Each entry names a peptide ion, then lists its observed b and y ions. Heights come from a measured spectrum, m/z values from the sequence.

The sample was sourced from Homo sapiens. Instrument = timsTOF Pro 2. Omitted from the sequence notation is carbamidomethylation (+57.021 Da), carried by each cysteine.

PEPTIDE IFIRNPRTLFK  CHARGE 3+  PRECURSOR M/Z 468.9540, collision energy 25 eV
	204.14;33 (y3++)
	261.16;576 (b2)
	294.18;408 (y2)
	508.31;474 (y4)
	530.34;233 (b4)
	556.34;470 (b9++)
	572.85;492 (y9++)
	629.87;999 (b10++)
	646.39;733 (y10++)
	761.47;324 (y6)
	875.51;292 (y7)

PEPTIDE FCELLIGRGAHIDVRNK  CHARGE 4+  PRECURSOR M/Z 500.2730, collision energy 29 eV
	258.67;438 (y4++)
	308.11;33 (b2)
	316.18;385 (y5++)
	372.72;528 (y6++)
	417.26;362 (y3)
	437.15;30 (b3)
	441.25;345 (y7++)
	516.33;262 (y4)
	583.33;315 (y10++)
	611.84;743 (y11++)
	631.35;999 (y5)
	663.32;149 (b5)
	668.38;906 (y12++)
	684.37;325 (b12++)
	724.93;461 (y13++)
	741.88;309 (b13++)
	744.44;823 (y6)
	781.47;763 (y14++)
	845.99;339 (y15++)
	881.50;143 (y7)
	1009.55;169 (y9)
	1117.58;309 (b10)

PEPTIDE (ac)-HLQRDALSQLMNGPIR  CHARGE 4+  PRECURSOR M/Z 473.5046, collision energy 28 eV
	346.68;858 (b5++)
	382.20;559 (b6++)
	438.74;798 (b7++)
	508.27;999 (y9++)
	564.81;67 (y10++)
	577.32;373 (b4)
	600.33;872 (y11++)
	692.35;634 (b5)
	763.38;611 (b6)
	800.44;358 (y7)
	876.47;626 (b7)
	1015.54;440 (y9)

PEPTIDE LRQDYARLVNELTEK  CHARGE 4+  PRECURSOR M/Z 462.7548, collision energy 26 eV
	276.16;618 (y2)
	377.20;613 (y3)
	452.24;525 (b7++)
	490.29;520 (y4)
	513.28;438 (b4)
	558.32;865 (b9++)
	586.84;850 (y10++)
	615.34;999 (b10++)
	619.33;484 (y5)
	679.86;747 (b11++)

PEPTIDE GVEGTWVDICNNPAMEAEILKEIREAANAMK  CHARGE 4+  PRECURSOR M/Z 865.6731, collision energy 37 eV
	286.14;583 (b3)
	343.16;426 (b4)
	444.21;514 (b5)
	502.27;607 (y9++)
	566.79;475 (y10++)
	630.29;436 (b6)
	687.38;676 (y12++)
	729.36;715 (b7)
	743.92;641 (y13++)
	843.96;377 (y15++)
	844.38;44 (b8)
	908.49;485 (y16++)
	957.47;358 (b9)
	974.01;583 (y17++)
	1003.54;196 (y9)
	1009.52;539 (y18++)
	1058.05;578 (y19++)
	1115.07;485 (y20++)
	1132.58;274 (y10)
	1172.09;573 (y21++)
	1231.54;166 (b11)
	1252.11;470 (y22++)
	1260.67;999 (y11)
	1308.65;343 (y23++)
	1366.16;514 (y24++)

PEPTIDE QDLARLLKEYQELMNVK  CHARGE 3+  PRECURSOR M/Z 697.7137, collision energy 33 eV
	357.18;330 (b3)
	360.22;232 (y3)
	431.23;551 (y7++)
	469.79;70 (b8++)
	491.26;346 (y4)
	534.31;842 (b9++)
	584.32;513 (b5)
	604.35;292 (y5)
	615.85;578 (b10++)
	641.33;545 (y10++)
	679.88;497 (b11++)
	697.40;632 (b6)
	697.87;610 (y11++)
	733.39;513 (y6)
	744.40;675 (b12++)
	754.41;497 (y12++)
	800.94;491 (b13++)
	810.48;632 (b7)
	861.45;270 (y7)
	866.46;437 (b14++)
	867.98;659 (y14++)
	923.48;616 (b15++)
	924.52;405 (y15++)
	938.58;410 (b8)
	982.04;999 (y16++)
	1024.51;383 (y8)
	1153.56;508 (y9)
	1230.68;400 (b10)

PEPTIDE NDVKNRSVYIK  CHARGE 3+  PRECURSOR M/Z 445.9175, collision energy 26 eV
	230.08;937 (b2)
	260.20;659 (y2)
	440.26;770 (y7++)
	457.24;805 (b4)
	504.30;999 (y8++)
	538.78;673 (b9++)
	553.84;958 (y9++)
	595.32;700 (b10++)
	611.35;680 (y10++)
	765.46;62 (y6)
	879.50;368 (y7)
	1076.55;506 (b9)